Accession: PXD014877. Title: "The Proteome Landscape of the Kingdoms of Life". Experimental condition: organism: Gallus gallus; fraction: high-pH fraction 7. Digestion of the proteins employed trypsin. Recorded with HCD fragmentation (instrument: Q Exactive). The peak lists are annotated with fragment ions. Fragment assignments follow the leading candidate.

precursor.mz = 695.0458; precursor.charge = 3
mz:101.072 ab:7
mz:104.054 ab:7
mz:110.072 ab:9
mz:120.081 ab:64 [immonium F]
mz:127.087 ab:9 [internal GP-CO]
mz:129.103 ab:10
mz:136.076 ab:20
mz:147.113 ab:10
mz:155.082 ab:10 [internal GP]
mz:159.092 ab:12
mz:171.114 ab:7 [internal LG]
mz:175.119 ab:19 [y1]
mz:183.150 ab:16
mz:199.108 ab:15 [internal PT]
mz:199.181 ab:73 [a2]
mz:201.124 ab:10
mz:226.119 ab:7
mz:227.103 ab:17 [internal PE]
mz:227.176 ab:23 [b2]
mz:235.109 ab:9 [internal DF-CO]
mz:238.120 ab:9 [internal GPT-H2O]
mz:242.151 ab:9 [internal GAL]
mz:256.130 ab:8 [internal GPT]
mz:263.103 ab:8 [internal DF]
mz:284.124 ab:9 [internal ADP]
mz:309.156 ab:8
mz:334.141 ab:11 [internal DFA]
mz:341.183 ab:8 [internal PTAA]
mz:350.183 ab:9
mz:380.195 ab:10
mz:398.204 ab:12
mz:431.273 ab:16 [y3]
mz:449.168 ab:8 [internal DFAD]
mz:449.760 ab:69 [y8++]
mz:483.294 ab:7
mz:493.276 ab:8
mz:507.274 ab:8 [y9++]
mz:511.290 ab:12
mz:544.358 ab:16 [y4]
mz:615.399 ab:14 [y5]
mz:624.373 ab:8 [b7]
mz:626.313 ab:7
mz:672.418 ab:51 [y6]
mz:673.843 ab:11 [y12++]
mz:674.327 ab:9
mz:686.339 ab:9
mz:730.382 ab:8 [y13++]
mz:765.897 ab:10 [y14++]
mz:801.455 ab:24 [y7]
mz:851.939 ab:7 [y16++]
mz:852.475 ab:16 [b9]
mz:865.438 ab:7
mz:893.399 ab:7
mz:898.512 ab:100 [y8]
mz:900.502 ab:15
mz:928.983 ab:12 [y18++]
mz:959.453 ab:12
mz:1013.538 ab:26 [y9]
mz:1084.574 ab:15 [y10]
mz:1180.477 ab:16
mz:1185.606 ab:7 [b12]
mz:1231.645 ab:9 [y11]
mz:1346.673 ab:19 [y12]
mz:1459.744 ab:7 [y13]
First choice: LLGPTAAIDFADPEGALAK[Carbamidomethyl]R [0.75]; or another sequence or form [0.25]